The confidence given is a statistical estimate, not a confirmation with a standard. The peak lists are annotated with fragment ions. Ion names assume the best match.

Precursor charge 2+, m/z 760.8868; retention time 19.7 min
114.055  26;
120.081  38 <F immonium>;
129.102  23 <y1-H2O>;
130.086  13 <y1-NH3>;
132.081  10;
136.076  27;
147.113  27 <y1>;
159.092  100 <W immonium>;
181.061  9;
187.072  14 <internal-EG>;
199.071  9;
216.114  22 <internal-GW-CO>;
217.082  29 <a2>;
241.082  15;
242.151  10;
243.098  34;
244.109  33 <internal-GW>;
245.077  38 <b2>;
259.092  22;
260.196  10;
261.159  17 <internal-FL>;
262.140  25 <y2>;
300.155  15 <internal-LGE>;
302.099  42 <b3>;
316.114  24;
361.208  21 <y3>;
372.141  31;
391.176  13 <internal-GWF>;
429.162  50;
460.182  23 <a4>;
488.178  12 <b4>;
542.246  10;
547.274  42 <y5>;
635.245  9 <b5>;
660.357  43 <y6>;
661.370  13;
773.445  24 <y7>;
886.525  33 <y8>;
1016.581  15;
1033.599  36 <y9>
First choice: DEGWFLILGEVDK
Confidence in the match: confident, 99%
Modifications: none; Molecular formula: C71H105N15O22; Calculated mass: 1519.7559 Da; Precursor error: +2.1 ppm; Source protein: Activating signal cointegrator 1 complex subunit 3 (ASCC3, Q8N3C0); Protein positions: 2112-2124; Order taken from the database: D1-E2, G9-E10

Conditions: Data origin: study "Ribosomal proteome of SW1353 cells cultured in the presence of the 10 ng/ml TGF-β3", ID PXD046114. The sample derives from Homo sapiens. Sample conditions: strain: SW1353; material: isolated ribosomes (cytoplasmic fraction); treatment: TGF-beta3; dose: 10 ng/ml; time: 3 days; medium: DMEM high glucose with 10% fetal calf serum; extract: sucrose cushion ribosome pellet. For digestion, trypsin was used. The mass spectrometer used for acquisition was Q Exactive HF.